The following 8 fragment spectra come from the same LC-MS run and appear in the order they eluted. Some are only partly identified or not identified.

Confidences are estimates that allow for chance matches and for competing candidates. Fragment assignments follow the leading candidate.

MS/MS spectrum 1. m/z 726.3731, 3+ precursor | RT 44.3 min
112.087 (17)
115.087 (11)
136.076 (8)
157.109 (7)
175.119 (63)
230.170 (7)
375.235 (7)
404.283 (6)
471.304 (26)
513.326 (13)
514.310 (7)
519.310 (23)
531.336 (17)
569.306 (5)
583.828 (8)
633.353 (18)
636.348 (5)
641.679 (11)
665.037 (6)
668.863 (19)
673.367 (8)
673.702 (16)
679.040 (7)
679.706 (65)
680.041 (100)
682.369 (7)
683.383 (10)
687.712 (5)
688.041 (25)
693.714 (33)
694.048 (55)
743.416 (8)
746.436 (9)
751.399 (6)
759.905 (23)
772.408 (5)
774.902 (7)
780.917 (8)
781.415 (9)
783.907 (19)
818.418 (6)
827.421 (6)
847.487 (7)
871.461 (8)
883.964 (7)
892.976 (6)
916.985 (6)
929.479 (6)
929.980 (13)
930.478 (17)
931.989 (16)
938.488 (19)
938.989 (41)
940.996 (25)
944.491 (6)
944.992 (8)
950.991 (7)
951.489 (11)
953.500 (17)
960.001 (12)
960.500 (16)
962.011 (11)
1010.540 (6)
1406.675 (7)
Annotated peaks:
immonium R-NH3 112.09
immonium Y 136.08
y1-H2O 157.11
y1 175.12
b1 404.28
y4-H2O 513.33
y4-NH3 514.31
b2 519.31
y4 531.34
internal PDSLR 569.31
b7 2+ 583.83
b3 633.35
b9-H3PO4 2+ 668.86
p-H3PO4 3+ 693.71
p-H3PO4 3+ M+1 694.05
y6 743.42
b4 746.44
b11-H3PO4 2+ 774.90
y13-H3PO4 2+ 780.92
y13-H3PO4 2+ M+1 781.42
b12-H3PO4 2+ 818.42
b5 847.49
b6 1010.54
Proposed sequence: [TMTpro]-VDNLTYRTS[Phospho]PDSLRR (strong, 90%) or [TMTpro]-VDNLTYRT[Phospho]SPDSLRR (very weak, 5%)
The doubt is over which residue is modified.
Precursor mass error: +0.6 ppm
Intensity explained: 36%
Source protein: Serine/arginine-rich splicing factor 8 (SRSF8, Q9BRL6)

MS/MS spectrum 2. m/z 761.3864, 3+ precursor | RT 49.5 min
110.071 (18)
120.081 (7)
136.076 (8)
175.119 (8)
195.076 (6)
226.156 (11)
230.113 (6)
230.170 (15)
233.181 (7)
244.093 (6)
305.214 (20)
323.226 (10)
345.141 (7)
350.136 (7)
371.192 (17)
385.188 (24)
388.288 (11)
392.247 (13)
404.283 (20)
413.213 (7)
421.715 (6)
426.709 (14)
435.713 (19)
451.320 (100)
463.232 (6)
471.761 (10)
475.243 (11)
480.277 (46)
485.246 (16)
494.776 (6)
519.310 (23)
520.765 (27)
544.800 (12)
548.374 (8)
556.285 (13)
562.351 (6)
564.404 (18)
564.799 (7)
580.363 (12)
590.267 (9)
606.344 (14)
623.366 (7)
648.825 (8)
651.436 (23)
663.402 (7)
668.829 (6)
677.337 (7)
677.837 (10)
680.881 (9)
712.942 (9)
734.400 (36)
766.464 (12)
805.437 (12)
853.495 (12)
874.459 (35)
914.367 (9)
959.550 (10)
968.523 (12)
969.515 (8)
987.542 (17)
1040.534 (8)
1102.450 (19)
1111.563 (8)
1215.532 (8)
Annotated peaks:
whole tag 305.21
internal TQD 345.14
b1 404.28
y1 451.32
b2 519.31
y2 564.40
b3 606.34
y3 651.44
b4 734.40
y4 766.46
b5 805.44
y5 853.50
b6-H3PO4 874.46
y6 968.52
b7-H3PO4 987.54
Proposed sequence: [TMTpro]-VDSQAS[Phospho]ITQDSDSIK[TMTpro] (strong, 90%) or [TMTpro]-VDSQASIT[Phospho]QDSDSIK[TMTpro] (very weak, 10%)
The doubt is over which residue is modified.
Precursor mass error: +1.7 ppm
Intensity explained: 40%
Source protein: Nipped-B-like protein (NIPBL, Q6KC79)

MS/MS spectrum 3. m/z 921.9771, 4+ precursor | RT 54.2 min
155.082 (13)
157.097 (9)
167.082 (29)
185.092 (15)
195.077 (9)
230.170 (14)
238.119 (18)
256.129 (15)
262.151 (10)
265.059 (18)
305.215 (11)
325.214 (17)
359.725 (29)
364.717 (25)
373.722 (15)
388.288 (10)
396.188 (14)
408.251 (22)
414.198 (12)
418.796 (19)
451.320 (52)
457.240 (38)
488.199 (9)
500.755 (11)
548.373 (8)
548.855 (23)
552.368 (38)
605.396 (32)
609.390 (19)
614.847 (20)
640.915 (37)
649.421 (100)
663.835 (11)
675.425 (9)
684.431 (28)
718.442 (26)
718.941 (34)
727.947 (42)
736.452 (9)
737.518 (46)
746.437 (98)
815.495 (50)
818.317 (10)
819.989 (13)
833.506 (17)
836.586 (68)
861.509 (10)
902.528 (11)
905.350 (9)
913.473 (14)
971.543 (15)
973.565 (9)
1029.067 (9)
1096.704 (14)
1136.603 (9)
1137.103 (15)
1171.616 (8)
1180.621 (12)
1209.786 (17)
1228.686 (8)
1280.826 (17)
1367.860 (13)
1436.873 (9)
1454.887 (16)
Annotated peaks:
internal PG 155.08
internal SP-CO 157.10
internal SP-H2O 167.08
internal SP 185.09
internal PGT-H2O 238.12
internal PGT 256.13
internal PS[Phospho] 265.06
whole tag 305.22
y3 2+ 325.21
y4-H3PO4 2+ 359.73
y5-H3PO4 2+ 408.25
internal PGTAS 414.20
b2 2+ 418.80
y1 451.32
y5 2+ 457.24
internal PSTSD 488.20
y6 2+ 500.76
b4 2+ 548.86
y2 552.37
b5 2+ 605.40
y10-H3PO4 2+ 614.85
b6 2+ 640.92
y3 649.42
y10 2+ 663.84
b7-H2O 2+ 675.43
b7 2+ 684.43
y4-H3PO4 718.44
b8-H2O 2+ 718.94
b8 2+ 727.95
b1 737.52
y5-H3PO4 815.50
b10 2+ 819.99
b2 836.59
b11-H2O 2+ 861.51
y6-H3PO4 902.53
y5 913.47
b13 2+ 971.54
y7-H3PO4 973.57
b4 1096.70
b17 2+ 1136.60
b17 2+ M+1 1137.10
b5 1209.79
y10-H3PO4 1228.69
b6 1280.83
b7 1367.86
b8-H2O 1436.87
b8 1454.89
Proposed sequence: [TMTpro]-K[TMTpro]VPYLASSPSTSDGGTDSPGTASPS[Phospho]PTK[TMTpro] (very strong, 99%)
Precursor mass error: +1.1 ppm
Intensity explained: 79%
Source protein: BTB/POZ domain-containing protein KCTD3 (KCTD3, Q9Y597)

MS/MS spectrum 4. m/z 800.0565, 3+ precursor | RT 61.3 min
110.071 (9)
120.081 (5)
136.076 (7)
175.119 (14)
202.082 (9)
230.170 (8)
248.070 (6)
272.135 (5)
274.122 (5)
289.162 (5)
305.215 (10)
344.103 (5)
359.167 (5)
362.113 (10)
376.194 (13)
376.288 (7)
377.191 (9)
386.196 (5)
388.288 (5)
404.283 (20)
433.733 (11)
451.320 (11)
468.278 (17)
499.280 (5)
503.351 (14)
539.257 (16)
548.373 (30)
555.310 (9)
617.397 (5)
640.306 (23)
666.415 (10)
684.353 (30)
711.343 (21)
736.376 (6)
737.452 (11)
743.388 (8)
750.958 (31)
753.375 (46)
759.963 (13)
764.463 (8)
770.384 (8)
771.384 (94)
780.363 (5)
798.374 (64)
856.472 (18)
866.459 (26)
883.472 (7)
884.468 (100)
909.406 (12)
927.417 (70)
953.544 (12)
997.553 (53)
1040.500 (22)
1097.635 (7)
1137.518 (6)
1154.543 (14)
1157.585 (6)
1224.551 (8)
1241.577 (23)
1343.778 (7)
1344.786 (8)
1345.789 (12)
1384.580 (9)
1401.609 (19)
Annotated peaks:
immonium Y 136.08
y1 175.12
internal SN 202.08
internal C[Carbamidomethyl]S 248.07
y2-NH3 272.14
internal LC[Carbamidomethyl] 274.12
y2 289.16
whole tag 305.22
internal C[Carbamidomethyl]SN-H2O 344.10
y3-NH3 359.17
internal C[Carbamidomethyl]SN 362.11
y3 376.19
b1 468.28
y4 539.26
b2 555.31
y5 640.31
b3 684.35
y6 711.34
a4 743.39
b4-H2O 753.38
b4 771.38
y7-H2O 780.36
y7 798.37
a5 856.47
b5-H2O 866.46
b5 884.47
y8-H2O 909.41
y8 927.42
b6 997.55
y9 1040.50
y10-NH3 1137.52
y10 1154.54
b7 1157.59
y11-NH3 1224.55
y11 1241.58
y12-NH3 1384.58
y12 1401.61
Proposed sequence: [TMTpro]-YSESLLC[Carbamidomethyl]SNLESATYSNR (very strong, 99%)
Precursor mass error: +1.4 ppm
Intensity explained: 74%
Source protein: Mitochondrial import receptor subunit TOM34 (TOMM34, Q15785)

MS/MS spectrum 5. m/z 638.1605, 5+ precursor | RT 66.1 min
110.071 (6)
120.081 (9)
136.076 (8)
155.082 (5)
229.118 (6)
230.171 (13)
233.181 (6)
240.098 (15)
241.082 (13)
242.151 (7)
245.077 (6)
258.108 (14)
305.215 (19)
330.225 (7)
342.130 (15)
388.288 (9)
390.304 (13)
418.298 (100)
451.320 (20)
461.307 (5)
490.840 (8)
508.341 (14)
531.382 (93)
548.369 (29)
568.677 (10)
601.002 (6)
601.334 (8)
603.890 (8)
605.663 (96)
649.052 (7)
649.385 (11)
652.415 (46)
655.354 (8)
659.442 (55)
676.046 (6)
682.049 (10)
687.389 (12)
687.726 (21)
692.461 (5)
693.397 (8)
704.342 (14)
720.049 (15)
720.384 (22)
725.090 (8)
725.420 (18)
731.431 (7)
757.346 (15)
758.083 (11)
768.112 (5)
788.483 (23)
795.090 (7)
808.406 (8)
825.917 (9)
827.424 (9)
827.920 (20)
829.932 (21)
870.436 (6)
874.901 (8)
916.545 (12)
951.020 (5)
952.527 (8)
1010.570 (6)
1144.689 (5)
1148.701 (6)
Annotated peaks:
internal LD 229.12
internal QE-H2O 240.10
internal LQ 242.15
internal DE 245.08
internal QE 258.11
whole tag 305.22
a1 390.30
b1 418.30
y1 451.32
y3 2+ 490.84
b2 531.38
y2 548.37
y10 3+ 601.00
y10 3+ M+1 601.33
y5 2+ 603.89
y6 2+ 652.42
b3 659.44
y13 3+ 720.05
y13 3+ M+1 720.38
b4 788.48
b5 916.55
Proposed sequence: [TMTpro]-LLQEQLDEISSRS[Phospho]PPEK[TMTpro]PK[TMTpro] (moderate, 80%) or [TMTpro]-LLQEQLDEIS[Phospho]SRSPPEK[TMTpro]PK[TMTpro] (very weak, 10%) or [TMTpro]-LLQEQLDEISS[Phospho]RSPPEK[TMTpro]PK[TMTpro] (very weak, 10%)
The doubt is over which residue is modified.
Source protein: Zinc finger FYVE domain-containing protein 26 (ZFYVE26, Q68DK2)

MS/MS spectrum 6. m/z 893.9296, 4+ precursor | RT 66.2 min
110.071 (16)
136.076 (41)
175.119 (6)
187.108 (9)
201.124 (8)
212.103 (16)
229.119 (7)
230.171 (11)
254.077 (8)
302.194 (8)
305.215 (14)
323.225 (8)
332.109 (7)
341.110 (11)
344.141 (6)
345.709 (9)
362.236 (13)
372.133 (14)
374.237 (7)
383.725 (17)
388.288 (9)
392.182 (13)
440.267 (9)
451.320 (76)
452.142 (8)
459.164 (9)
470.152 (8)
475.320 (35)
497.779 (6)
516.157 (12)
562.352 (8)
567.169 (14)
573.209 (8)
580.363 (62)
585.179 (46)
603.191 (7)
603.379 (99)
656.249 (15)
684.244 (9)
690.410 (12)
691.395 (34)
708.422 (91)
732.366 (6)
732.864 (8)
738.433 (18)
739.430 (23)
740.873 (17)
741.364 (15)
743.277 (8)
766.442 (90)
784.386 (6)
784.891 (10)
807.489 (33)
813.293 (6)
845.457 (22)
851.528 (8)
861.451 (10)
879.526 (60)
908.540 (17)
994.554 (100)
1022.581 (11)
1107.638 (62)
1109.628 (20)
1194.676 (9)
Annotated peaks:
immonium Y 136.08
internal LS 201.12
internal PN 212.10
internal ID 229.12
whole tag 305.22
internal DSE 332.11
y3-H2O 2+ 345.71
b1 362.24
internal PNC[Carbamidomethyl] 372.13
internal YID 392.18
y1 451.32
internal PNC[Carbamidomethyl]S 459.16
b2 475.32
y2-H2O 562.35
internal PNC[Carbamidomethyl]SN 573.21
y2 580.36
b3 603.38
y3-H2O 690.41
y3-NH3 691.40
y3 708.42
y10-NH3 2+ 732.37
y10-NH3 2+ M+1 732.86
y10 2+ 740.87
b4 766.44
y4 807.49
a5 851.53
b5 879.53
y5 908.54
b6 994.55
y6 1022.58
b7 1107.64
b8 1194.68
Proposed sequence: [TMTpro]-GIQYIDLSSDSEDVVS[Phospho]PNC[Carbamidomethyl]SNTVQEK[TMTpro] (very weak, 30%) or [TMTpro]-GIQYIDLSSDS[Phospho]EDVVSPNC[Carbamidomethyl]SNTVQEK[TMTpro] (very weak, 30%) or [TMTpro]-GIQYIDLSS[Phospho]DSEDVVSPNC[Carbamidomethyl]SNTVQEK[TMTpro] (very weak, 30%)
The doubt is over which residue is modified.
Source protein: SWI/SNF-related matrix-associated actin-dependent regulator of chromatin subfamily A containing DEAD/H box 1 (SMARCAD1, Q9H4L7)

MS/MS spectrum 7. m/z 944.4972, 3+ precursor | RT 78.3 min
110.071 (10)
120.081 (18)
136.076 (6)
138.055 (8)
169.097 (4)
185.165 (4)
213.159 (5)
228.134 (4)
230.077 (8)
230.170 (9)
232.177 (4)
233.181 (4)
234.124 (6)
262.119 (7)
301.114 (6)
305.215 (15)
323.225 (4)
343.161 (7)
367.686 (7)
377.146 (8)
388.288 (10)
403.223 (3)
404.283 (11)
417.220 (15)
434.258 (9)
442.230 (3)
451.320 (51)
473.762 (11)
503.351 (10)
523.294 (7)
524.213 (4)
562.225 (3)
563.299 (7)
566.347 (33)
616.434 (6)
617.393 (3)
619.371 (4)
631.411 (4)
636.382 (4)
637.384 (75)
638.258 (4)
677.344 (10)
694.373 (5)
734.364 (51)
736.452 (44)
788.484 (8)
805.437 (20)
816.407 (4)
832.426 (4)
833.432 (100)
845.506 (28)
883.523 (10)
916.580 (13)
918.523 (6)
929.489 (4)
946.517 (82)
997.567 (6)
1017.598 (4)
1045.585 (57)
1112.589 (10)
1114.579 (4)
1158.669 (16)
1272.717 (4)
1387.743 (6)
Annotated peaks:
immonium F 120.08
internal VL-CO 185.17
internal VL 213.16
internal LN 228.13
internal ND 230.08
internal NF-CO 234.12
internal NF 262.12
internal ENG 301.11
whole tag 305.22
internal LND 343.16
internal NFD 377.15
b1 434.26
internal VLND 442.23
y1 451.32
internal FDNF 524.21
b2 563.30
y2 566.35
y3-H2O 619.37
y3 637.38
b3 677.34
b4 734.36
y4 736.45
a5 805.44
b5-NH3 816.41
b5 833.43
y5 883.52
a6 918.52
b6-NH3 929.49
b6 946.52
y6 997.57
b7 1045.59
y7 1112.59
b8 1158.67
b9 1272.72
b10 1387.74
Proposed sequence: [TMTpro]-EENGVLVLNDANFDNFVADK[TMTpro] (very strong, 99%)
Precursor mass error: +2.2 ppm
Intensity explained: 77%
Source protein: Protein disulfide-isomerase A4 (PDIA4, P13667)

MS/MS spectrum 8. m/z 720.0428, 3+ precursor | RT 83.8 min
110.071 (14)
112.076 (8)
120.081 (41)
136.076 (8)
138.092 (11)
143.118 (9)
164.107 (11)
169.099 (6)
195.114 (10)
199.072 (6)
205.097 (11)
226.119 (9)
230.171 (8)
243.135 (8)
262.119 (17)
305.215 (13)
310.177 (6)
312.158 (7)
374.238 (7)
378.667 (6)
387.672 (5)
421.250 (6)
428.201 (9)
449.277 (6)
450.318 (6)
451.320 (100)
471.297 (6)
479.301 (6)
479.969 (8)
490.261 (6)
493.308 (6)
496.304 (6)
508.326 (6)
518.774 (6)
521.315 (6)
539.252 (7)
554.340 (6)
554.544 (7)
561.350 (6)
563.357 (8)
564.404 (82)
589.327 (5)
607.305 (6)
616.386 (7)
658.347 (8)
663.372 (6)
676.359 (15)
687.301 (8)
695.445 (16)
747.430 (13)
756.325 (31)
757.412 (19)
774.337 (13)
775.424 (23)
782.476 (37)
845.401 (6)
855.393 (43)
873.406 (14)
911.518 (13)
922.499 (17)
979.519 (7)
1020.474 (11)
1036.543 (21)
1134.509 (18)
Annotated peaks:
immonium F 120.08
internal FG 205.10
internal LE 243.14
internal FGG 262.12
whole tag 305.22
y1 451.32
y2 564.40
b3-H3PO4 589.33
b4-H3PO4 676.36
b3 687.30
y3 695.45
b4-H2O 756.33
b4 774.34
b5-H3PO4 775.42
y4 782.48
b5-H2O 855.39
b5 873.41
y5 911.52
b6-H3PO4 922.50
b7-H3PO4 979.52
b6 1020.47
b8-H3PO4 1036.54
b8 1134.51
Proposed sequence: [TMTpro]-S[Phospho]TNSVFGGLESMIK[TMTpro] (strong, 85%) or [TMTpro]-ST[Phospho]NSVFGGLESMIK[TMTpro] (very weak, 15%)
The doubt is over which residue is modified.
Precursor mass error: +1.3 ppm
Intensity explained: 64%
Source protein: Zinc finger C3H1 domain-containing protein (ZFC3H1, O60293)

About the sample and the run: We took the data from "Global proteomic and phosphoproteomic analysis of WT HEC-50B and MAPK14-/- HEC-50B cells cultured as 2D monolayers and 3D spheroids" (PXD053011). Species sampled: Homo sapiens. The study asks how 3D spheroid culture, which mimics malignant peritoneal effusion, changes the proteome and phosphoproteome of high grade endometrial carcinoma cells, and whether the kinase MAPK14 (p38a) is needed for these changes. Wild type and MAPK14 knockout HEC-50B cells were grown as 2D monolayers or 3D spheroids for 12 days in biological triplicate, then TMTpro 16plex labelled and pooled. These runs are the phosphopeptide-enriched fractions of the pooled plex. CSK lysis, reduction/alkylation, LysC/trypsin digestion, TMTpro 16plex labelling, pooling, high pH reversed-phase fractionation, Fe-NTA phosphopeptide enrichment; nanoLC on Aurora C18, 100 min gradient, Orbitrap Exploris 480 turboTMTpro, HCD. Experimental condition: strain: HEC-50B; material: cells; time: 12 days culture; extract: phosphopeptides (Fe-NTA enrichment); mixed conditions: wild type and MAPK14 knockout, 2D monolayer and 3D spheroid; fraction: 2. Proteins were cut into peptides with trypsin. The measurements used Orbitrap Exploris 480 as the mass spectrometer and HCD for fragmentation.